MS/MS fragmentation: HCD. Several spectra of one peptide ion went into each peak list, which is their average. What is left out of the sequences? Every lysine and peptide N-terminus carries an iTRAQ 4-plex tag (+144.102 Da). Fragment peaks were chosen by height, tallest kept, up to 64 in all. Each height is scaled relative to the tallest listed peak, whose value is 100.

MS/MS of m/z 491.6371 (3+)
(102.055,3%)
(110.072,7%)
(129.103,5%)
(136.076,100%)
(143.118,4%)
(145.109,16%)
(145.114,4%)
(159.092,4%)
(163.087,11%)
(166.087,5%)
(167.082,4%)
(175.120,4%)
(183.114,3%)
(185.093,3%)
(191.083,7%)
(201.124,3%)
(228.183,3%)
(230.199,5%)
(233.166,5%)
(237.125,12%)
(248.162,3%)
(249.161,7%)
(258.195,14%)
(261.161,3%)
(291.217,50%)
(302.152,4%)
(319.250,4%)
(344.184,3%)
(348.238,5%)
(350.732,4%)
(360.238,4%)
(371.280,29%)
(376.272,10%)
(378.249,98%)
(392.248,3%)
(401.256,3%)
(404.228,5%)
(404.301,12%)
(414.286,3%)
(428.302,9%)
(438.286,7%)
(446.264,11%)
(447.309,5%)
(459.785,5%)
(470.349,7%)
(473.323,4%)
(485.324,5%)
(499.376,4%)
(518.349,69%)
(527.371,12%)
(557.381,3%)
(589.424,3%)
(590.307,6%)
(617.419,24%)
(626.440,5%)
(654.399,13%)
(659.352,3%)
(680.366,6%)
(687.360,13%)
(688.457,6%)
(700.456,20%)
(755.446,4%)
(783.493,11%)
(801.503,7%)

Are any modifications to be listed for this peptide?
No, nothing to report.

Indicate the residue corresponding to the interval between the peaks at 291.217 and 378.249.
The distance between the peaks is 87.032, which fits the residue mass of serine (S), 87.032.

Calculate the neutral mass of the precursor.
Subtract 1.00728 from the m/z and multiply the result by 3: 1471.889 Da.

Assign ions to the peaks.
{"291.217": "y1 +K", "378.249": "y2 +S", "654.399": "y4 +YL", "755.446": "y5 +T", "258.195": "b1 +I", "371.280": "b2 +L", "518.349": "b3 +F", "617.419": "b4 +V", "360.238": "y2-H2O", "473.323": "y3-H2O", "700.456": "b5-H2O", "801.503": "b6-H2O", "230.199": "a1", "589.424": "a4", "183.114": "VT-H2O internal", "201.124": "VT internal", "233.166": "LF-CO internal", "261.161": "LF internal", "136.076": "imm(Y)", "145.109": "tag ion"}

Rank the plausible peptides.
ILFVTTYLSK
Estimated confidence: 99%

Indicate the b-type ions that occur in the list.
b1, b2, b3 and b4.